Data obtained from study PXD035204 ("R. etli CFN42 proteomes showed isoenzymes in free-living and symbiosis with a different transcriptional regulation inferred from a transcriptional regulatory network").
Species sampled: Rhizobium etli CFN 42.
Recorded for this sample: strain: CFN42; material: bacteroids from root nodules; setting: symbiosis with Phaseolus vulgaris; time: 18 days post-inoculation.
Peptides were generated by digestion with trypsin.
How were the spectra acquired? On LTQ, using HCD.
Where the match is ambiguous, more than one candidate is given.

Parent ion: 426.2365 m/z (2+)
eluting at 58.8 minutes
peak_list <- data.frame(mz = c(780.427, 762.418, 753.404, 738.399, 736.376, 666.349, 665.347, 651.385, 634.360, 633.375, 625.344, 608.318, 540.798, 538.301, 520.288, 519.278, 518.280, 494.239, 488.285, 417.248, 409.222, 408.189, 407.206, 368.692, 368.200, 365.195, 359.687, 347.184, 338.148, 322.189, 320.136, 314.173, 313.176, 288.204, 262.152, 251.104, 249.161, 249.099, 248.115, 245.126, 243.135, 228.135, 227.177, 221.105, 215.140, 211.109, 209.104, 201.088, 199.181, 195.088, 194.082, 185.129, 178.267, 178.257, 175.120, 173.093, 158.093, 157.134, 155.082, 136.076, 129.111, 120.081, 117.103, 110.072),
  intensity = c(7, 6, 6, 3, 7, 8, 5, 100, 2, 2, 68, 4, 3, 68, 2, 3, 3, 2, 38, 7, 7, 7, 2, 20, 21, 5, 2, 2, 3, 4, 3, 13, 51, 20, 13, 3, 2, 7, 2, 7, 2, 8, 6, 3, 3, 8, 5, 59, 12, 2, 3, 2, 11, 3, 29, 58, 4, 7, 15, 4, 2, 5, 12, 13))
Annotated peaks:
  136.076 imm(Y)
  158.093 y1-NH3
  173.093 a2
  175.120 y1
  199.181 int(LL-CO)
  201.088 b2
  215.140 int(EL-CO)
  227.177 int(LL)
  243.135 int(EL)
  245.126 y2-NH3
  251.104 int(YS)
  262.152 y2
  314.173 b3
  407.206 y3-H2O
  408.189 y3-NH3
  520.288 y4-H2O
  538.301 y4
  633.375 y5-H2O
  634.360 y5-NH3
  651.385 y5
  762.418 y6-H2O
  780.427 y6
Suggested sequence: AELLYSR (99%)
Modified residues: none
Formula: C38H62N10O12
Mass error: +4.2 ppm
Share of listed intensity explained: 50%
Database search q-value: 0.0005
Species: Rhizobium etli
Order not shown by the fragments: L4-Y5